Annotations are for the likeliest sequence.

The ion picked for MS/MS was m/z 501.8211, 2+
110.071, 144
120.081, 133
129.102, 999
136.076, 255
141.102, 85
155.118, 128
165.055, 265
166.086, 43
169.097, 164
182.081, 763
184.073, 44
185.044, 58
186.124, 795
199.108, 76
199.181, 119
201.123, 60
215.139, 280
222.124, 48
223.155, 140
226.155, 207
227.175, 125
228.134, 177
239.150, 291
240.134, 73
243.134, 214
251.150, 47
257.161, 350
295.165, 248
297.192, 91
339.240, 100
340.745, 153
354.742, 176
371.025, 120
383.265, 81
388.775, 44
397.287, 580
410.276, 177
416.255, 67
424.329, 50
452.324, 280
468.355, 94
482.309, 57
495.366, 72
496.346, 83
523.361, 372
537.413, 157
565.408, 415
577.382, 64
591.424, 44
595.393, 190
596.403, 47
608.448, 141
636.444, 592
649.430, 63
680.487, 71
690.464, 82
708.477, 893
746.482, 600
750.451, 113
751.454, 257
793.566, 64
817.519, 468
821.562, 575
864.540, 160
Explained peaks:
ion	m/z
y1	182.081
y2	295.165
y5	649.430
y6	746.482
y7	817.519
b2	186.124
b3	257.161
b5	482.309
b6	595.393
b7	708.477
b7++	354.742
b8	821.562
b2-NH3	169.097
b3-H2O	239.150
b3-NH3	240.134
b6-H2O	577.382
b7-H2O	690.464
a7	680.487
a8	793.566
internal LL-CO	199.181
internal PK	226.155
internal LL	227.175
internal KAP	297.192
internal PKL	339.240
internal APKL	410.276
internal PKLL	452.324
internal KLLI	468.355
internal PKLLI	565.408
immonium Y	136.076
Suggested sequence: GKAPKLLIY (firm, 99%)
Mods: none; Precursor mass error: +0.3 ppm; Intensity explained: 56%; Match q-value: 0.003; Precursor neutral mass: 1001.628 Da

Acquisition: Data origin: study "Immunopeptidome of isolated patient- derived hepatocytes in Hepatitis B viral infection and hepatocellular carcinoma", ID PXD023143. The biological source of the sample is Homo sapiens. The sample: extract: HLA-I bound peptides (immunoprecipitation). These are peptides measured without any protease digest. Mass spectrometer Orbitrap Fusion Lumos, fragmentation HCD.